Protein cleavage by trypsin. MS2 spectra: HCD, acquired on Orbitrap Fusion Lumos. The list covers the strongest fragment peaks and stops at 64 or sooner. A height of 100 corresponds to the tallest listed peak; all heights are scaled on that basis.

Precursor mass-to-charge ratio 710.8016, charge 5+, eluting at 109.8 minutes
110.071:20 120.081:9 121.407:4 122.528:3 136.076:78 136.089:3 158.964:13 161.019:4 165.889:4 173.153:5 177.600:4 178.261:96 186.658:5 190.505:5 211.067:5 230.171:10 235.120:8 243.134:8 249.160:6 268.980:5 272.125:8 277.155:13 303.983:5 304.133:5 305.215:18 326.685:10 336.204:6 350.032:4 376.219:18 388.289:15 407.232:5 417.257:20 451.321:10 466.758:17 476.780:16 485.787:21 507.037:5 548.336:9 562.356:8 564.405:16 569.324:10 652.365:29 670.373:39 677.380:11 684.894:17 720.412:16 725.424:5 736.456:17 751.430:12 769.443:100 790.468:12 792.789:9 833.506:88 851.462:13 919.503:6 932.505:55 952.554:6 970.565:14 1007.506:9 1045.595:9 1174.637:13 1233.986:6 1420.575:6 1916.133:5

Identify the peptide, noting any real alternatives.
(+304.21)-TYTVYLELEK(+304.21)DFAAEVVHPGDLK(+304.21)
Posterior probability: 99%

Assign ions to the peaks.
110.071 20 immonium H
120.081 9 immonium F
121.407 4 ?
122.528 3 ?
136.076 78 immonium Y
136.089 3 ?
158.964 13 ?
161.019 4 ?
165.889 4 ?
173.153 5 ?
177.600 4 ?
178.261 96 ?
186.658 5 ?
190.505 5 ?
211.067 5 ?
230.171 10 ?
235.120 8 int. HP
243.134 8 int. LE
249.160 6 int. YL-CO
268.980 5 ?
272.125 8 int. AAE
277.155 13 int. YL
303.983 5 ?
304.133 5 ?
305.215 18 intact tag
326.685 10 ?
336.204 6 int. VVH
350.032 4 ?
376.219 18 ?
388.289 15 ?
407.232 5 ?
417.257 20 y5^2+
451.321 10 y1
466.758 17 ?
476.780 16 y6-H2O^2+
485.787 21 y6^2+
507.037 5 ?
548.336 9 int. K(+304.21)D
562.356 8 int. EK(+304.21)
564.405 16 y2
569.324 10 b2
652.365 29 b3-H2O
670.373 39 b3
677.380 11 int. EK(+304.21)D
684.894 17 y10^2+
720.412 16 y11^2+
725.424 5 ?
736.456 17 y4
751.430 12 b4-H2O
769.443 100 b4
790.468 12 int. LEK(+304.21)D
792.789 9 y16^3+
833.506 88 y5
851.462 13 y13^2+
919.503 6 ?
932.505 55 b5
952.554 6 y6-H2O
970.565 14 y6
1007.506 9 ?
1045.595 9 b6
1174.637 13 b7
1233.986 6 ?
1420.575 6 ?
1916.133 5 ?

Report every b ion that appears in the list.
b2, b3, b4, b5, b6 and b7.

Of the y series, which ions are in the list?
y1, y2, y4, y5, y6, y10, y11, y13 and y16.

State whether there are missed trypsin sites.
1, after K10.

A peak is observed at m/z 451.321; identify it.
The signal at m/z 451.321 is annotated y1: the last residue (K), charge 1+.